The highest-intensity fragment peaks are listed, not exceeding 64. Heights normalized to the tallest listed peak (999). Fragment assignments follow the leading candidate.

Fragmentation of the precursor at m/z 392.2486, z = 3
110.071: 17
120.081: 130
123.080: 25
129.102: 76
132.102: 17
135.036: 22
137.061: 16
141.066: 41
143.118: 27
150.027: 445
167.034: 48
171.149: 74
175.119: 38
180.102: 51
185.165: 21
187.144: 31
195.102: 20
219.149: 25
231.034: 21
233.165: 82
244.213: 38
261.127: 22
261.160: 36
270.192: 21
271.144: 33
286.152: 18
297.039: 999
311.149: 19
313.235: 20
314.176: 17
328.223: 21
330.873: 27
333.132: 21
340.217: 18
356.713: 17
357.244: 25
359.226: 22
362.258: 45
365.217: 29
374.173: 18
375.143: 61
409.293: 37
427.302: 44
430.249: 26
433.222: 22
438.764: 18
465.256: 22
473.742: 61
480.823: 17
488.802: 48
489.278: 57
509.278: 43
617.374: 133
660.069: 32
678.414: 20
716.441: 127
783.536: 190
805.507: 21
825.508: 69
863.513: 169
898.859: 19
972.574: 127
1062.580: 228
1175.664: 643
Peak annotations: imm F = 120.081, a2 = 171.149, y1 = 175.119, y2-NH3 = 286.152, y9+++ = 359.226, y8++ = 488.802, y4 = 489.278, y5 = 617.374, y6 = 716.441, y7 = 863.513
Candidate sequences:
#1 VVIFVKSVQR (prob. 0.99)
Error: +0.5 ppm | Matched intensity: 17% | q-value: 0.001

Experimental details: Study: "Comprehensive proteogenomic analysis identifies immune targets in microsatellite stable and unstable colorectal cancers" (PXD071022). The sample was taken from Homo sapiens. Sample details: material: primary tumor tissue (colon); clinical group: colorectal adenocarcinoma; extract: HLA class I peptides (W6/32 immunoprecipitation). Protease digestion: not performed. The measurements were made on Orbitrap Ascend.